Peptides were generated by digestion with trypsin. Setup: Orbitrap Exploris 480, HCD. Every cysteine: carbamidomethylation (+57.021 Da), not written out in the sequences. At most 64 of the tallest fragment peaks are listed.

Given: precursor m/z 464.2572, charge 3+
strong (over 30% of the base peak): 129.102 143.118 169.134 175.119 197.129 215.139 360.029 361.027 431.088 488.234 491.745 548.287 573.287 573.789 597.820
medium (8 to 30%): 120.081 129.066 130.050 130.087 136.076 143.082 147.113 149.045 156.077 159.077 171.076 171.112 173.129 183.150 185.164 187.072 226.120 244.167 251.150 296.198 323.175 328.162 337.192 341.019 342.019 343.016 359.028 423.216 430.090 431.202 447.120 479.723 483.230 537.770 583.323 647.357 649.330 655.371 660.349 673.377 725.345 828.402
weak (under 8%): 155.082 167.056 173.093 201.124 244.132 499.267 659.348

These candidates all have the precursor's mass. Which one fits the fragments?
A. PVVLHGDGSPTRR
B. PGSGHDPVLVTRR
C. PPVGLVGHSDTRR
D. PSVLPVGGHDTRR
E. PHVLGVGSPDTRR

A, peptide PVVLHGDGSPTRR. b and y ions matched in the spectrum: 10 for A, 3 for B, 3 for C, 2 for D and 2 for E.

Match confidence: 0.99
Explained peaks:
  169.134 a2
  175.119 y1
  197.129 b2
  296.198 b3
  337.192 y6++
  423.216 y8++
  483.230 y9-NH3++
  491.745 y9++
  548.287 y10++
  597.820 y11++
  647.357 y12++
  655.371 y6-H2O
  673.377 y6
  828.402 y8-NH3